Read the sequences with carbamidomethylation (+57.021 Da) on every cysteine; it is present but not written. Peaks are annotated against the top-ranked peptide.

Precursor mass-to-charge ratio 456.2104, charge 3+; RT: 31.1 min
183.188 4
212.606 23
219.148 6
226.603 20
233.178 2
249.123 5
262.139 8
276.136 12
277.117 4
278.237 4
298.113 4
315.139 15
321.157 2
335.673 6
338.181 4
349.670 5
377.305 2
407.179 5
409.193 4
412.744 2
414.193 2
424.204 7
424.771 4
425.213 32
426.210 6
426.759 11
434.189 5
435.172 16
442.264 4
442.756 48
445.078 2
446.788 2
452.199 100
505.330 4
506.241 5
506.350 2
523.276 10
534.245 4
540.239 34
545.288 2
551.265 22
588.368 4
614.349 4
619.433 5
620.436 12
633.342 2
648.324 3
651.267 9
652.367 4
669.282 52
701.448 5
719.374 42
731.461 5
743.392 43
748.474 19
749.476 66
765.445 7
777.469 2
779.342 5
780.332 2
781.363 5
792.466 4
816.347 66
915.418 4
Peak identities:
y2	338.181
y3	425.213
y4	540.239
y5	669.282
y6	816.347
y7	915.418
b2	315.139
b3	452.199
b3++	226.603
b4	551.265
b4++	276.136
b5++	349.670
b6++	414.193
y2-NH3	321.157
y5-H2O	651.267
b2-NH3	298.113
b3-H2O	434.189
b3-NH3	435.172
a3	424.204
FE-CO internal	249.123
FE internal	277.117
Call: [Carbamyl]-RDHVFEDSYR
Confidence in the match: 99%
Could also be: none in contention
Modified residues: carbamylation on the N-terminus; Elemental formula: C58H83N19O20; Monoisotopic mass: 1365.6062 Da; Precursor mass error: +2.3 ppm; Matched intensity: 51%; Bond coverage: 7 of 9; Source protein: E3 ubiquitin-protein ligase HUWE1 (HUWE1, Q7Z6Z7); Residues: 4023-4032; Stretches of unproven order: R1-D2, Y9-R10

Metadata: Taxonomy: Homo sapiens. Sample details: strain: BT-474; material: cultured breast cancer cells; extract: full proteome, hydrophilic strong anion exchange fractionation; fraction: 15. For digestion, trypsin was used. Peptides were fragmented with HCD.